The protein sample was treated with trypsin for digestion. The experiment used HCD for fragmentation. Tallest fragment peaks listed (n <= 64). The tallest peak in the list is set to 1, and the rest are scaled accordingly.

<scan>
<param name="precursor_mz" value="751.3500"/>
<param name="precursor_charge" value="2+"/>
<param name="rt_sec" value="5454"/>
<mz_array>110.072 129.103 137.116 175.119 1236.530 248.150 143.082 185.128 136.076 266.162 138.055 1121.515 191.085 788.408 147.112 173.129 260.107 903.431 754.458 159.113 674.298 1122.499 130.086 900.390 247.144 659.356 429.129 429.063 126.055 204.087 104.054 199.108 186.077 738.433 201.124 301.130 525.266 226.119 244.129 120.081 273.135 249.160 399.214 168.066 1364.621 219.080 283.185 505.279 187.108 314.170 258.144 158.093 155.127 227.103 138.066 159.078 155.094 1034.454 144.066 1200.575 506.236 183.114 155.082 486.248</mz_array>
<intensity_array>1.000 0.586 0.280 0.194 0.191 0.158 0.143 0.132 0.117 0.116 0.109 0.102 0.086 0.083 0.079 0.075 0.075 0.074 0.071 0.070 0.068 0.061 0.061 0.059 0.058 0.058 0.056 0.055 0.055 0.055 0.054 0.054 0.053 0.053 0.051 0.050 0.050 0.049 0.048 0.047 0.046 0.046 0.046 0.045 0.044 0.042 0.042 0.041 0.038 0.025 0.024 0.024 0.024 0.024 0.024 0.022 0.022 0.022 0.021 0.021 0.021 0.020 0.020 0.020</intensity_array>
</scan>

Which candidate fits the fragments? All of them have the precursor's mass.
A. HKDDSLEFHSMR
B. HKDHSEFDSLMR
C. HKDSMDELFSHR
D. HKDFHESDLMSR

Answer C: HKDSMDELFSHR. Compare the matched b and y ions: 5 for A, 5 for B, 10 for C and 5 for D.

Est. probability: 99%
Fragment ions:
* 104.054 = Imm-M
* 110.072 = Imm-H
* 120.081 = Imm-F
* 158.093 = y1-NH3
* 175.119 = y1
* 191.085 = internal SM-CO
* 219.080 = internal SM
* 244.129 = internal KD
* 248.150 = b2-H2O
* 266.162 = b2
* 399.214 = y3
* 659.356 = y5
* 674.298 = y11-NH3²⁺
* 788.408 = y6
* 903.431 = y7
* 1034.454 = y8
* 1121.515 = y9
* 1236.530 = y10
* 1364.621 = y11